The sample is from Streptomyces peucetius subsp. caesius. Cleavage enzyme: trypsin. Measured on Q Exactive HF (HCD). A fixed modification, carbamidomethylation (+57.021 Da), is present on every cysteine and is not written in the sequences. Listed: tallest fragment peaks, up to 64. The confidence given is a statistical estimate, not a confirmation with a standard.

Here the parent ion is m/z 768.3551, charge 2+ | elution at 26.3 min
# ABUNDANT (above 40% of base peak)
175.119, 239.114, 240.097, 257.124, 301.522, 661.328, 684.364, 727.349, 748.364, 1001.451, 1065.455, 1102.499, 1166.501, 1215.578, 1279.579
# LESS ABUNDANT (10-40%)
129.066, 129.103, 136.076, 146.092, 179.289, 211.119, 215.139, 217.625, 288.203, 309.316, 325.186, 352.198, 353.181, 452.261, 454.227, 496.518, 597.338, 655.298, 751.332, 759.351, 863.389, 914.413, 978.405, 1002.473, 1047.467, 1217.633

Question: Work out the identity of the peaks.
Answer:
y1: 175.119
IT internal: 215.139
b2-H2O: 239.114
b2-NH3: 240.097
b2: 257.124
y2: 288.203
b3-H2O: 352.198
b3-NH3: 353.181
b4-NH3: 454.227
y5-CH4SO: 597.338
b6-H2O: 655.298
y5: 661.328
y6-CH4SO: 684.364
y6: 748.364
precursor-H2O^2: 759.351
y7: 863.389
y8: 978.405
y9-CH4SO: 1001.451
y9: 1065.455
y10-CH4SO: 1102.499
y10: 1166.501
y11-CH4SO: 1215.578
y11: 1279.579

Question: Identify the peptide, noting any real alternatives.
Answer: QQITSDDSPM(ox)EIR - 99%

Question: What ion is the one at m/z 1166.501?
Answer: You are looking at y10 at m/z 1166.501, which corresponds to the last 10 residues (TSDDSPMEIR), charge 1+.

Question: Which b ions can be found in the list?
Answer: b2.

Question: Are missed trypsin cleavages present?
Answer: The peptide contains none.